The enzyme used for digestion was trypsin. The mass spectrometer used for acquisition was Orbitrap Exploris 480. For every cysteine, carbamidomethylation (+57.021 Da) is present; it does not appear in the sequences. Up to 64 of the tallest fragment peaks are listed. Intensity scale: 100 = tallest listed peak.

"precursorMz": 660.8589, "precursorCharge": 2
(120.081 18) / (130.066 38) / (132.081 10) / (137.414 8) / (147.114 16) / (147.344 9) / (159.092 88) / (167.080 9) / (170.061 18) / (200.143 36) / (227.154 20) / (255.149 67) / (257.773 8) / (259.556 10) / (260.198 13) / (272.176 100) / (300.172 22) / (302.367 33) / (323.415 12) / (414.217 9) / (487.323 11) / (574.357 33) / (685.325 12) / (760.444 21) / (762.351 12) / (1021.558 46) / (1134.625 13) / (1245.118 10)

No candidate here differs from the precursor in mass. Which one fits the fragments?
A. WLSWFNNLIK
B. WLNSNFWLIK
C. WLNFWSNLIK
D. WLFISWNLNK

C
b and y ions with a match: 6 for A, 7 for B, 9 for C and 4 for D.

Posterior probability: 99%
Identified fragments: 272.18 = a2 | 159.09 = imm(W) | 1021.56 = y8 | 574.36 = y5 | 300.17 = b2 | 760.44 = y6 | 120.08 = imm(F) | 147.11 = y1 | 260.20 = y2 | 1134.63 = y9 | 487.32 = y4 | 414.22 = b3